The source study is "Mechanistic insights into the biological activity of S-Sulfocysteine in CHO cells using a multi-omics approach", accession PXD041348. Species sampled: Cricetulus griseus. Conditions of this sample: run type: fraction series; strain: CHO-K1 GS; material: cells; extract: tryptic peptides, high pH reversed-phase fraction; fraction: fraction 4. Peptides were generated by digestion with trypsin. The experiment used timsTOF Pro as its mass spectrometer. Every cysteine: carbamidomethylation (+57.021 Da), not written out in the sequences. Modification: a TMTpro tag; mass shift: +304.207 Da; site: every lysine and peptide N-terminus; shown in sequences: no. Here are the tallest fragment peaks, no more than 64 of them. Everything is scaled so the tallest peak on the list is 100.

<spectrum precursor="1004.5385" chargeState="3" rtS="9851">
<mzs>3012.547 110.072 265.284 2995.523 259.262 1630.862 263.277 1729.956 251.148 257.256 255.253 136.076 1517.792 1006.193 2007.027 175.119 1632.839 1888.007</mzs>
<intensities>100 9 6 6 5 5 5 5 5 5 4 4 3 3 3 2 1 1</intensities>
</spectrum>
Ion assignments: 175.119: y_1 +R; 1517.792: b_11; 1630.862: b_12 +L; 1729.956: b_13 +V; 110.072: imm H; 136.076: imm Y
Rank 1: LTTPTYGDLNHLVSLTM(ox)SGITTSLR
Reliability: low, 60%
Alternatives: none in contention